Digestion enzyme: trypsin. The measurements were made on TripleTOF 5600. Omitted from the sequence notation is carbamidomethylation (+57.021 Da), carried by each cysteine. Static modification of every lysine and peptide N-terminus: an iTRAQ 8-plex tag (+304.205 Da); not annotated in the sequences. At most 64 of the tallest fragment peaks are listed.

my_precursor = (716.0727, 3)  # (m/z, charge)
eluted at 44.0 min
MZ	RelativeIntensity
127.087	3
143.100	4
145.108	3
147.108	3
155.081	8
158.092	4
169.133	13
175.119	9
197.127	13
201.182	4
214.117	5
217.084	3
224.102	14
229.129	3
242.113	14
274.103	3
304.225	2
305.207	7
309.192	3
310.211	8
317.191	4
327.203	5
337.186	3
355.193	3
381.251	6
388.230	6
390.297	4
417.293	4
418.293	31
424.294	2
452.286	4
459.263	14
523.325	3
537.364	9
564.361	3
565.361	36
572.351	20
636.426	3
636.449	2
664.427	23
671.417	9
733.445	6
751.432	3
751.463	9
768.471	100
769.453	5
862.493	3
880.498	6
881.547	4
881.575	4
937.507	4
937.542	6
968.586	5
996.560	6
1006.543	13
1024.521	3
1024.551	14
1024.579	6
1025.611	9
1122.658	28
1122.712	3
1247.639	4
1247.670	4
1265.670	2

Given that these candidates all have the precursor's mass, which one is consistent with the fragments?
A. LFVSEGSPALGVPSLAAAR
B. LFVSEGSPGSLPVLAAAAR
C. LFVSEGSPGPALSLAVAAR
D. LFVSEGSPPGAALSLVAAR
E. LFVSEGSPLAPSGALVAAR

It's B: LFVSEGSPGSLPVLAAAAR. Matched fragment ions of the b and y series: 12 for A, 19 for B, 12 for C, 11 for D and 11 for E.

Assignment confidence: 0.99
Interpreted peaks: 127.087: internal PG-CO; 155.081: internal PG; 158.092: y1-NH3; 169.133: internal PV-CO; 175.119: y1; 197.127: internal PV; 214.117: internal AAA; 224.102: internal GSP-H2O; 229.129: y2-NH3; 242.113: internal GSP; 274.103: internal SEG; 310.211: internal LPV; 317.191: y3; 327.203: internal LAAA; 355.193: internal PGSL; 388.230: y4; 390.297: a1; 418.293: b1; 452.286: internal PVLAA; 459.263: y5; 523.325: internal PVLAAA; 537.364: a2; 565.361: b2; 572.351: y6; 636.449: a3; 664.427: b3; 671.417: y7; 733.445: b4-H2O; 751.432: y8-NH3; 751.463: b4; 768.471: y8; 862.493: b5-H2O; 880.498: b5; 881.547: y9; 937.542: b6; 968.586: y10; 996.560: a7; 1006.543: b7-H2O; 1024.551: b7; 1025.611: y11; 1122.658: y12; 1247.670: b10-H2O; 1265.670: b10